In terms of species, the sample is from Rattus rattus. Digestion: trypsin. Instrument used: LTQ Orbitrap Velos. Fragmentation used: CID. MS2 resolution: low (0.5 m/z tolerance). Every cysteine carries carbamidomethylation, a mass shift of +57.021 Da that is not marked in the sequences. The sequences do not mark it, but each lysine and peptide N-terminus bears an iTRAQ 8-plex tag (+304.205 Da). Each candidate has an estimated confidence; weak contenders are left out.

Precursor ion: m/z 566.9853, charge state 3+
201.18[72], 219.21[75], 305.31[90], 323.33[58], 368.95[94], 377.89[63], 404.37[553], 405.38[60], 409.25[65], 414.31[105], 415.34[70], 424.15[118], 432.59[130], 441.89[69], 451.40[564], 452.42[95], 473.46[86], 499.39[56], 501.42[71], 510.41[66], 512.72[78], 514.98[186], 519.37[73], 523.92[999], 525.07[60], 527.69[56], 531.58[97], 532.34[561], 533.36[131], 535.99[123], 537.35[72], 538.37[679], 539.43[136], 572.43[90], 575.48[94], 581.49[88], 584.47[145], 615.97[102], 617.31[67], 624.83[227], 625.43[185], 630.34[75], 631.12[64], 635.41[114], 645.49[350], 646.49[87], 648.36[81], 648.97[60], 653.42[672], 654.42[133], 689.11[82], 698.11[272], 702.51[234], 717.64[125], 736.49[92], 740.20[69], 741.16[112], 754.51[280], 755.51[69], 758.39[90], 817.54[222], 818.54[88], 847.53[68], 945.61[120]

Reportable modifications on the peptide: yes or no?
None.

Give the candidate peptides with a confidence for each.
{"VQLGDQTDSK": "99%"}

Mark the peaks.
y1 at 451.40, y2 at 538.37, y3 at 653.42, y4 at 754.51, y4++ at 377.89, y5++ at 441.89, y6++ at 499.39, y8++ at 584.47, y9++ at 648.36, b1 at 404.37, b2 at 532.34, b3 at 645.49, b4 at 702.51, b5 at 817.54, b5++ at 409.25, b6 at 945.61, b6++ at 473.46, b7++ at 523.92, b8++ at 581.49, b9++ at 624.83, y3-H2O at 635.41, y4-H2O at 736.49, y8-H2O++ at 575.48, b7-H2O++ at 514.98, b8-H2O++ at 572.43, b9-H2O++ at 615.97, b1 M+1 at 405.38, y1 M+1 at 452.42, b2 M+1 at 533.36, y2 M+1 at 539.43, b3 M+1 at 646.49, y3 M+1 at 654.42, y4 M+1 at 755.51, b5 M+1 at 818.54

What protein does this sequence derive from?
Midasin (Mdn1, A0A0G2K9L9, Rattus norvegicus), residues 358 to 367.

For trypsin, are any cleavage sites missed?
Zero missed sites.

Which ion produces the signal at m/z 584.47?
It is y8++ at m/z 584.47: the last 8 residues (LGDQTDSK), charge 2+.

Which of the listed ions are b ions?
b1, b2, b3, b4, b5, b6, b7, b8 and b9.